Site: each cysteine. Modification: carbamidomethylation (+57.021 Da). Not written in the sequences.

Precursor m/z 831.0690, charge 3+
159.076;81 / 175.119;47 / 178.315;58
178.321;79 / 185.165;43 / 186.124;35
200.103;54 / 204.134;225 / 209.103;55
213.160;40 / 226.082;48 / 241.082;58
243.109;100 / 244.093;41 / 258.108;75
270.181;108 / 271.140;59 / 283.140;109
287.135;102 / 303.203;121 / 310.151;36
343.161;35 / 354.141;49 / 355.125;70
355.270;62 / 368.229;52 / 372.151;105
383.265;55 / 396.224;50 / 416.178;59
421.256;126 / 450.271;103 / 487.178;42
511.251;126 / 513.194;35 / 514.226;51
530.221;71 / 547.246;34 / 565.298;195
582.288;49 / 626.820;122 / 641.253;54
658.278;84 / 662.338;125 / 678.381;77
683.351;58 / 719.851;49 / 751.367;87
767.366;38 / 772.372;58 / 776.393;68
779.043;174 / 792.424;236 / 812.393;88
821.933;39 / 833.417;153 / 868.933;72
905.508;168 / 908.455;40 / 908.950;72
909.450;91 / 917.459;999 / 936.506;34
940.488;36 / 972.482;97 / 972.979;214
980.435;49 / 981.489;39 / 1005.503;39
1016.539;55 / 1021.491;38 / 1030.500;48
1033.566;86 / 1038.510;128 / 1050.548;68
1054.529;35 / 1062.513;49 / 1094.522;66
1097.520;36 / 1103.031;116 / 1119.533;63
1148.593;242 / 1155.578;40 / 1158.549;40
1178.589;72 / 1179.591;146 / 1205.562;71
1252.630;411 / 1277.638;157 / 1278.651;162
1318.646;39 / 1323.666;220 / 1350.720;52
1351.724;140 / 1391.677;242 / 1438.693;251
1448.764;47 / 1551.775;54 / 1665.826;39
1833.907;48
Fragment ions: y16++ = 917.46, y10 = 1252.63, y12 = 1438.69, y11 = 1323.67, y17-NH3++ = 972.98, y14++ = 833.42, y18++ = 1038.51, y3 = 421.26, int. PANID = 511.25, y11++ = 662.34, y10++ = 626.82, y19++ = 1103.03, int. PAN = 283.14, int. QEN = 372.15, b3 = 287.14, int. NQ = 243.11, y17-H2O++ = 972.48, y16-NH3++ M+1 = 909.45, y6 = 812.39, b6 = 658.28, b2 = 159.08, int. QE = 258.11, y16-NH3++ = 908.95, y15++ = 868.93, b5 = 530.22, y13++ = 776.39, y19-NH3++ = 1094.52, b4 = 416.18, y5 = 683.35, int. AQ = 200.10, y13 = 1551.78, b6-NH3 = 641.25, int. PANI = 396.22, y12++ = 719.85, int. QEN-H2O = 354.14, int. PANIDA = 582.29, y16 = 1833.91, int. EN-H2O = 226.08, y1 = 175.12, int. EN = 244.09, y20-NH3++ = 1158.55, y9 = 1155.58, y16-H2O++ = 908.46, y17++ = 981.49, y14 = 1665.83, y7 = 940.49, y8 = 1054.53, int. NID = 343.16, b5-NH3 = 513.19
Peptide call: SAQENQPANIDAPTNKEFDVFR
Assignment confidence: confident
Formula: C107H163N31O38
Intensity explained: 55%
Backbone bonds with an ion: 18 of 21
Precursor neutral mass: 2490.185 Da
Order taken from the database: S1-A2, F18-D19, V20-F21
Another precursor seems to contribute: AAQNEDQLNIDFVGK, 2+, precursor 831.41. Ions: y2 = 204.13, b3 = 271.14, y3 = 303.20, y4 = 450.27, b5 = 514.23, y5 = 565.30, y6 = 678.38, y7 = 792.42, y8 = 905.51, y9 = 1033.57, b10 = 1097.52, y10 = 1148.59, y11 = 1277.64, y12 = 1391.68

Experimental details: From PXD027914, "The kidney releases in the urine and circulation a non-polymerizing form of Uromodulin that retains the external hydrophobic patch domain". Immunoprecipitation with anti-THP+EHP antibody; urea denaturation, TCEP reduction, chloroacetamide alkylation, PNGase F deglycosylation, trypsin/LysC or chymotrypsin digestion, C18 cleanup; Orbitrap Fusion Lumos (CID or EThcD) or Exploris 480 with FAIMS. Conditions of this sample: organism: Homo sapiens; method: Orbitrap Fusion Lumos, trypsin digest, EThcD. Proteins were proteolysed with trypsin. Fragmentation: HCD.